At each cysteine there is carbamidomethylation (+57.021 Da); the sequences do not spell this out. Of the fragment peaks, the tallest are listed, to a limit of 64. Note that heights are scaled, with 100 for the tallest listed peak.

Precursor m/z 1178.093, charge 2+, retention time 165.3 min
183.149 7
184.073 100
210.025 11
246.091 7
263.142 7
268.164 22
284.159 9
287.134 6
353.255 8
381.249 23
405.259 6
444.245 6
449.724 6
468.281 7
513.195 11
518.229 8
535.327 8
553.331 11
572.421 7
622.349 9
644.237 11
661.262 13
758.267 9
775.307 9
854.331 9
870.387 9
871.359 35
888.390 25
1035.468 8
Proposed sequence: ANTENMNIFFSPLGIATSLAML
Assignment confidence: 90%
Close rivals: none close
Mods: none; Bond coverage: 6 of 21; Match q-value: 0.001; Precursor neutral mass: 2354.171 Da; Residues the ladder does not order: A1-T3, E4-M6, F10-A20, M21-L22
Peak assignments: 263.142 is y2, 268.164 is internal PLG, 287.134 is b3, 381.249 is internal PLGI, 513.195 is b5-NH3, 553.331 is internal PLGIAT, 644.237 is b6-NH3, 661.262 is b6, 758.267 is b7-NH3, 775.307 is b7, 870.387 is b8-H2O, 871.359 is b8-NH3, 888.390 is b8, 1035.468 is b9

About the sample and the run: The specimen is from Salmo salar. The sample: material: blood plasma. Digestion: trypsin. The peptides were measured on Q Exactive.